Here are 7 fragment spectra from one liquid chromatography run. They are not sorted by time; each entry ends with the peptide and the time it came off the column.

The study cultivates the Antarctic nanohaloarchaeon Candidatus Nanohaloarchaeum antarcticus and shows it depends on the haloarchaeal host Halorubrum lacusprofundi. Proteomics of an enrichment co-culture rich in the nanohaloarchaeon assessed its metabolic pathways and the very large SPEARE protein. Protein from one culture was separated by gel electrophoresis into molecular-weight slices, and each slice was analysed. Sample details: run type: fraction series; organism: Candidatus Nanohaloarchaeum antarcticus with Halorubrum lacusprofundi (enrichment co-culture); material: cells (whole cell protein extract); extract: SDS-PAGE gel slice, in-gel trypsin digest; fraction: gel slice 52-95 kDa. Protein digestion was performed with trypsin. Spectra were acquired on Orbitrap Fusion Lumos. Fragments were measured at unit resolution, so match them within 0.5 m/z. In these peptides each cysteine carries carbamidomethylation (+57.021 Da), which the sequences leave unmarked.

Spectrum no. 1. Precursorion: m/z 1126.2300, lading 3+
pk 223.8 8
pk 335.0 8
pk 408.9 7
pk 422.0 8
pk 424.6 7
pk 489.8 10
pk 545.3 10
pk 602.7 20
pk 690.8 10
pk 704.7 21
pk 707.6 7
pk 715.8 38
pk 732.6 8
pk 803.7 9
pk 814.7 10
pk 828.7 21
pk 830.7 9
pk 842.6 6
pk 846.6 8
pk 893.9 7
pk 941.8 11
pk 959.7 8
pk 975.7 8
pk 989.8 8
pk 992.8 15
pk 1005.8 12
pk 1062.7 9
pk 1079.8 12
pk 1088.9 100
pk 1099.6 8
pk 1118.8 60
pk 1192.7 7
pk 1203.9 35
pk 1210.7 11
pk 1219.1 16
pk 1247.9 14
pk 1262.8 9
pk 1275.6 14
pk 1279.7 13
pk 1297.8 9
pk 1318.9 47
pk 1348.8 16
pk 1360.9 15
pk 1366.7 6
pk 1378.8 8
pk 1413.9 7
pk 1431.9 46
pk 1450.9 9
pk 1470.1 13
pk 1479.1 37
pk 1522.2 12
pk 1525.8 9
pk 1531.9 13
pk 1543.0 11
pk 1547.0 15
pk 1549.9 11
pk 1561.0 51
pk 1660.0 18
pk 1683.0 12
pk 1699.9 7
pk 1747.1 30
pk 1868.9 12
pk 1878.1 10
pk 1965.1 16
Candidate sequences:
#1 GYLSPYFINNNESMSVELDDPYILLVDKK, 99%
Peaks accounted for: 545.3 [y9^2], 602.7 [y5 or y10^2], 715.8 [y6], 828.7 [y7], 830.7 [y14^2], 941.8 [b8], 1088.9 [y9], 1203.9 [y10], 1219.1 [y21^2], 1318.9 [y11], 1348.8 [y23^2], 1413.9 [y12-18], 1431.9 [y12], 1470.1 [y25-18^2], 1479.1 [y25^2], 1543.0 [y13-18 or b27-18^2], 1561.0 [y13], 1660.0 [y14], 1699.9 [b15-18], 1747.1 [y15], 1878.1 [y16], 1965.1 [y17]
RT: 41.1 min

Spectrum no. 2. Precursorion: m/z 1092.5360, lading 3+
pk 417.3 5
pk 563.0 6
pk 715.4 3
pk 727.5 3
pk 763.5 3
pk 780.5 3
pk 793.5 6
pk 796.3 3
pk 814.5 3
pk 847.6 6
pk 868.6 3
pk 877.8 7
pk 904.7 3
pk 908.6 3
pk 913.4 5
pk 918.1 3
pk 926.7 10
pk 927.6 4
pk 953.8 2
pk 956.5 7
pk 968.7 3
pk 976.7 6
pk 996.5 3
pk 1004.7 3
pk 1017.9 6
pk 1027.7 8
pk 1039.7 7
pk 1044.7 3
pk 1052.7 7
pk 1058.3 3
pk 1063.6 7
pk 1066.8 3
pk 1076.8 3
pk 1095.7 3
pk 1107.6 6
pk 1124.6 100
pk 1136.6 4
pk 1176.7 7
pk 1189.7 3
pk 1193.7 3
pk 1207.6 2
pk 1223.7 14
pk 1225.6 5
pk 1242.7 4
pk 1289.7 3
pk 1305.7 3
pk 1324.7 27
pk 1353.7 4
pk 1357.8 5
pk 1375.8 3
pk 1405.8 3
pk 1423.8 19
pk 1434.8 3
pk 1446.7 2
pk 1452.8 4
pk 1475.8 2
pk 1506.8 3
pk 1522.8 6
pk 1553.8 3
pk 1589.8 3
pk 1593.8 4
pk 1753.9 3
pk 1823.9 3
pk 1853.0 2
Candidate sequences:
#1 MKSTAEDYLGEKVTEAVVTVPAYFNDNQR, 99%
Peaks accounted for: 417.3 [y3], 763.5 [b7], 793.5 [y6], 926.7 [b17^2 or b8], 956.5 [y7], 976.7 [b18^2], 1039.7 [b9], 1076.8 [b20^2], 1107.6 [y9-17], 1124.6 [y9], 1207.6 [b11-18], 1223.7 [y10], 1225.6 [b11], 1305.7 [y23-18^2], 1324.7 [y11], 1353.7 [b12], 1423.8 [y12], 1434.8 [b13-18], 1452.8 [b13], 1522.8 [y13], 1553.8 [b14], 1593.8 [y14], 1753.9 [b16], 1823.9 [y16], 1853.0 [b17]
RT: 37.1 min

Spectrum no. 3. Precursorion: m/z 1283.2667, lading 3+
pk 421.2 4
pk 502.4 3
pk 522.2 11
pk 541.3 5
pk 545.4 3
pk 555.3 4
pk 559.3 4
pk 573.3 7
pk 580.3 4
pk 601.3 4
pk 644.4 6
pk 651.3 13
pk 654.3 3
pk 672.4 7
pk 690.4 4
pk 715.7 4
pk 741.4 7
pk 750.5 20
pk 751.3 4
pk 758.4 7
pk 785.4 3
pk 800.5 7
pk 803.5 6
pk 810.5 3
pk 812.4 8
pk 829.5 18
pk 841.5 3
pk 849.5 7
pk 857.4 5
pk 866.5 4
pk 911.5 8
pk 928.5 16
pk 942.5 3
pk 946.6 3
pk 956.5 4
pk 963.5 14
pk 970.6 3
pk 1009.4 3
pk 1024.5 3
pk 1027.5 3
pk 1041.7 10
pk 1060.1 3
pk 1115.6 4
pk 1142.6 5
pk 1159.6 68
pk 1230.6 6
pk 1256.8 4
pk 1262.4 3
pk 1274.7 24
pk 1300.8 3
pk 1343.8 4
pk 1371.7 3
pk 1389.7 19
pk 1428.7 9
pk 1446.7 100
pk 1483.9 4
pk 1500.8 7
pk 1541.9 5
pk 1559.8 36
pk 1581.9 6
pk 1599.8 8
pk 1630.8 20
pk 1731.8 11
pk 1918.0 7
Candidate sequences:
#1 AEASDVANAVLDGTDAVMLSGETAIGDDPVNVVETMDR, 99%
Peaks accounted for: 421.2 [y3], 522.2 [y4], 545.4 [a6], 555.3 [b6-18], 573.3 [b6], 644.4 [b7], 651.3 [y5], 741.4 [b8-17], 750.5 [y6], 751.3 [y6 isotope], 758.4 [b8], 812.4 [b9-17], 829.5 [b9], 849.5 [y7], 911.5 [b10-17], 928.5 [b10], 963.5 [y8], 1024.5 [b11-17], 1041.7 [b11], 1142.6 [y10-17], 1159.6 [y10], 1274.7 [y11], 1371.7 [y12-18], 1389.7 [y12], 1428.7 [y13-18], 1446.7 [y13], 1500.8 [b16], 1559.8 [y14], 1581.9 [b17-18], 1599.8 [b17], 1630.8 [y15], 1731.8 [y16], 1918.0 [y18]
RT: 44.6 min

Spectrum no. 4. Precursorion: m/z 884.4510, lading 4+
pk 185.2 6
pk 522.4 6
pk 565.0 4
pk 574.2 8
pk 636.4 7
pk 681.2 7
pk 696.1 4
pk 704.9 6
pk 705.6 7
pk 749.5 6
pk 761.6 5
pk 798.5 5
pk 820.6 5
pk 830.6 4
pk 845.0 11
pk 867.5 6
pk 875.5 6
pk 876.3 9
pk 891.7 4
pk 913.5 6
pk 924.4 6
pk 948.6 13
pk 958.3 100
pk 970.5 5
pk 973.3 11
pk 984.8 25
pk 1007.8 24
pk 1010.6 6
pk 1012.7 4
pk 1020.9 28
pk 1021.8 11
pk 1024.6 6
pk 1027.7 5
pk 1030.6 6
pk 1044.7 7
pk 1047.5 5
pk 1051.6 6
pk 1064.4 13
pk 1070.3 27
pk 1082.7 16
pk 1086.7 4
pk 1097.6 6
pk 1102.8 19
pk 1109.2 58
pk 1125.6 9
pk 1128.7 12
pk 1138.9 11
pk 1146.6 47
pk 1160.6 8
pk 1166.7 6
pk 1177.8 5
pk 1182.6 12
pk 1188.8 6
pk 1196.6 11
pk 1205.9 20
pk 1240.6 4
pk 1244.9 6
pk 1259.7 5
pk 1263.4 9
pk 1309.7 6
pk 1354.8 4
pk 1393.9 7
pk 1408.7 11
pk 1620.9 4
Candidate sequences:
#1 VLDGSGRPIDDGPEIVPEERQDIVGAAINPYSR, 99%
Peaks accounted for: 185.2 [a2], 522.4 [y4], 636.4 [y5], 704.9 [b14^2], 749.5 [y6], 761.6 [b15^2], 820.6 [y7], 845.0 [y15^2], 948.6 [y9], 958.3 [y17^2], 1007.8 [y18^2], 1010.6 [b10], 1030.6 [y10-17], 1047.5 [y10], 1064.4 [y19^2], 1070.3 [y30^3], 1125.6 [b11], 1128.7 [y20^2], 1160.6 [y11], 1182.6 [b12], 1196.6 [y22-18^2], 1205.9 [y22^2], 1244.9 [b23^2], 1263.4 [y23^2], 1393.9 [b27^2], 1408.7 [b14], 1620.9 [b16]
RT: 33.5 min

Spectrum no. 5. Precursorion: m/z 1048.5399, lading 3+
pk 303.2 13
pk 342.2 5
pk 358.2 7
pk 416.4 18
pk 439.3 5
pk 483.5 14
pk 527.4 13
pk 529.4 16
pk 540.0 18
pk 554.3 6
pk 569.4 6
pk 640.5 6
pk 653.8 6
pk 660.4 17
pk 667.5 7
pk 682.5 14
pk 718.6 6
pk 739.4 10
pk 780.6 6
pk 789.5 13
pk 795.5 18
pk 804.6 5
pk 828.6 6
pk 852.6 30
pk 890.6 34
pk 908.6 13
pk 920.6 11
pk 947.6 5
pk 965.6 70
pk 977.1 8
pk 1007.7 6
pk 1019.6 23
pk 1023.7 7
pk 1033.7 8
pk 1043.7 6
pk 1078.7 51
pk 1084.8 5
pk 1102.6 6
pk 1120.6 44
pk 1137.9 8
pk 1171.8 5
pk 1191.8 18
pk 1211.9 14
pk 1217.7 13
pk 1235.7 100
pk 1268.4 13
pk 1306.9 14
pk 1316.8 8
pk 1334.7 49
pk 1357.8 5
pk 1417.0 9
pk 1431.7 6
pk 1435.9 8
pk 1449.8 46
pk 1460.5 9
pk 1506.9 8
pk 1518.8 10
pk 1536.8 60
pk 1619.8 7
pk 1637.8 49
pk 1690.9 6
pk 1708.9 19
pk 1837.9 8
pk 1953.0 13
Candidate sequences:
#1 AVLKDPDLLILDEATSDVDTETEMLIQR, 99%
Peaks accounted for: 303.2 [y2], 416.4 [y3], 483.5 [b9^2], 527.4 [b5], 529.4 [y4], 540.0 [b10^2], 653.8 [b12^2], 660.4 [y5], 718.6 [b13^2], 739.4 [b7], 789.5 [y6], 795.5 [b15-18^2], 804.6 [b15^2], 852.6 [b8], 890.6 [y7], 947.6 [b9-18], 965.6 [b9], 977.1 [y17^2], 1019.6 [y8], 1033.7 [y18^2], 1078.7 [b10], 1102.6 [y9-18], 1120.6 [y9], 1137.9 [y20-18^2], 1191.8 [b11], 1217.7 [y10-18], 1235.7 [y10], 1306.9 [b12], 1316.8 [y11-18], 1334.7 [y11], 1357.8 [y24-18^2], 1431.7 [y12-18], 1435.9 [b13], 1449.8 [y12], 1506.9 [b14], 1518.8 [y13-18], 1536.8 [y13], 1619.8 [y14-18], 1637.8 [y14], 1690.9 [y15-18], 1708.9 [y15], 1837.9 [y16], 1953.0 [y17]
RT: 43.2 min

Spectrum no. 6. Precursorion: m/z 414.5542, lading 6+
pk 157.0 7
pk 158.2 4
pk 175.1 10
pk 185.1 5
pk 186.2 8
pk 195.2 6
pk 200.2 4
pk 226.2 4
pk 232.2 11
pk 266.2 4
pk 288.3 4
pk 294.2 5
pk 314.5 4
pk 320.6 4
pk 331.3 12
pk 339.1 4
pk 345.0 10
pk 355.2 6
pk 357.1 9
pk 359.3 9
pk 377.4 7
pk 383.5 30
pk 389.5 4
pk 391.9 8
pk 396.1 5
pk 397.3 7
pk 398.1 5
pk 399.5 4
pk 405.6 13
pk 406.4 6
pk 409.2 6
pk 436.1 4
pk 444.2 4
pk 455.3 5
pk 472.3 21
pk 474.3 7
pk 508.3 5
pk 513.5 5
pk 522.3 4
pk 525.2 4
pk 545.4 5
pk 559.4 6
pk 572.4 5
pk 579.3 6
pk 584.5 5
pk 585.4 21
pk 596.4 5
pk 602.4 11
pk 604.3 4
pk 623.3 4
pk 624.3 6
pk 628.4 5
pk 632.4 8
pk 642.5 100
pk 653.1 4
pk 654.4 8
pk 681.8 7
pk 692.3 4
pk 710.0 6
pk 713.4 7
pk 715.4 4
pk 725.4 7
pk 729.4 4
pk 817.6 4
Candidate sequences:
#1 SDQHQNLAIIGHVDHGKSTLVGR, 99%
Peaks accounted for: 175.1 [y1], 185.1 [b2-18], 232.2 [y2], 331.3 [y3], 472.3 [b13^3], 545.4 [y5], 596.4 [b5], 632.4 [y6], 692.3 [b6-18]
RT: 26.8 min

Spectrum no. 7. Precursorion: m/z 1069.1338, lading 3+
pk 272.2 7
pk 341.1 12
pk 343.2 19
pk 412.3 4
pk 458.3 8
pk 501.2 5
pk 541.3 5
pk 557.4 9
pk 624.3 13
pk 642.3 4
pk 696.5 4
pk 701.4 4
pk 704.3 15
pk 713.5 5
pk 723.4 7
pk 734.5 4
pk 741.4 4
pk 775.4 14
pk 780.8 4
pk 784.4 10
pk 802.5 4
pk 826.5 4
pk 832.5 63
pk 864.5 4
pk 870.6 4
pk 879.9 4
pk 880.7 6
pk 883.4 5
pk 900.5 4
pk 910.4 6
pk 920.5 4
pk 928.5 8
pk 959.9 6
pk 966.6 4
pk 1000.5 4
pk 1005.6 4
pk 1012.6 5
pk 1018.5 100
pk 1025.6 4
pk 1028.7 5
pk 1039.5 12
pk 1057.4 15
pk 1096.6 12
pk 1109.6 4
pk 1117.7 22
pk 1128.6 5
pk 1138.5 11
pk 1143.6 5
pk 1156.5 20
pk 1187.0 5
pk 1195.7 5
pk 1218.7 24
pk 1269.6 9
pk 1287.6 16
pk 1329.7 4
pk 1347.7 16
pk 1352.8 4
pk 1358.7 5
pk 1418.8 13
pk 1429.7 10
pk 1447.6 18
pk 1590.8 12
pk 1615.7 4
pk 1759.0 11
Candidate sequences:
#1 TGYTGEDGFEVMCPAGDAETVWGAFVDAPR, 99%
Peaks accounted for: 272.2 [y2], 343.2 [y3], 458.3 [y4], 557.4 [y5], 704.3 [y6], 775.4 [y7], 832.5 [y8], 879.9 [y17^2], 900.5 [a9], 910.4 [b9-18], 928.5 [b9], 959.9 [y18^2], 1000.5 [y9-18], 1018.5 [y9], 1025.6 [y19^2], 1039.5 [b10-18], 1057.4 [b10], 1117.7 [y10], 1128.6 [a11], 1138.5 [b11-18], 1156.5 [b11], 1218.7 [y11], 1269.6 [b12-18], 1287.6 [b12], 1329.7 [y12-18], 1347.7 [y12], 1418.8 [y13], 1429.7 [b13-18], 1447.6 [b13], 1590.8 [y15], 1615.7 [b15], 1759.0 [y17]
RT: 42.9 min